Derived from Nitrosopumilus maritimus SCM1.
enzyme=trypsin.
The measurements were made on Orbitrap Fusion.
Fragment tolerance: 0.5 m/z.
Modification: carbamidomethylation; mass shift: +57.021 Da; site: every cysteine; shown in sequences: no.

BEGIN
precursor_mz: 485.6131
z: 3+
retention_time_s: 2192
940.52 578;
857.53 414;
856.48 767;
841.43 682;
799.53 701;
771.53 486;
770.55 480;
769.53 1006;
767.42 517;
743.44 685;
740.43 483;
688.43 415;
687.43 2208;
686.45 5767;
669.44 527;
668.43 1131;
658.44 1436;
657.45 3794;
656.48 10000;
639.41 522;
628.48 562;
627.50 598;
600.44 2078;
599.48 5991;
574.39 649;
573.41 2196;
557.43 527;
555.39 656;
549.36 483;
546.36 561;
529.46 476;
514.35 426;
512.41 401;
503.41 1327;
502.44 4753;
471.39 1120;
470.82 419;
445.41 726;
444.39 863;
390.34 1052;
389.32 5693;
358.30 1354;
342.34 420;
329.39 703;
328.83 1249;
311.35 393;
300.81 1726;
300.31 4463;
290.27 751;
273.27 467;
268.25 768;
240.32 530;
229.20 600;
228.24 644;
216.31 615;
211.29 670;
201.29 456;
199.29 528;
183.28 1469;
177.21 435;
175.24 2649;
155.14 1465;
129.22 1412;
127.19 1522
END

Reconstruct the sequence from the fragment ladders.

Converting the precursor at m/z 485.6131 (3+) to neutral mass gives 1453.817 Da.

The y ions, taken from the C-terminus, build up from water plus a proton (19.018):
y1 175.24: +156.22 = R
y2 290.27: +115.03 = D
y3 389.32: +99.05 = V
y4 502.44: +113.12 = L/I
y5 599.48: +97.04 = P
y6 656.48: +57.00 = G
y7 769.53: +113.05 = L/I
From the last y ion to the whole peptide (MH+): 685.29 = residues not identified by this step

b ions in order from the N-terminus, measured from a proton (1.007):
b2 216.31: +215.30 = a gap that could be K/Q + S, or N + T
b3 329.39: +113.08 = L/I
b4 444.39: +115.00 = D
b5 573.41: +129.02 = E
b6 686.45: +113.04 = L/I
b7 799.53: +113.08 = L/I

Sequence with mass gaps: [215.30 Da]LDELLGPLVDR. L stands for leucine or isoleucine, which have the same mass.

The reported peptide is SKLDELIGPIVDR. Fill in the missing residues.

215.30: SK, 215.127 by calculation
The whole peptide comes to 1453.814 Da, against 1453.817 measured.

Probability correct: 99%
Ions assigned: y1 (175.24), y2 (290.27), y3 (389.32), y4 (502.44), y5 (599.48), y5^2+ (300.31), y6 (656.48), y6^2+ (328.83), y7 (769.53), b2 (216.31), b3 (329.39), b4 (444.39), b5 (573.41), b6 (686.45), b7 (799.53), y2-17 (273.27), y6-17 (639.41), b2-17 (199.29), b3-18 (311.35), b6-18 (668.43), y3 isotope (390.34), y4 isotope (503.41), b5 isotope (574.39), y5 isotope (600.44), y6 isotope (657.45), b6 isotope (687.43), y7 isotope (770.55)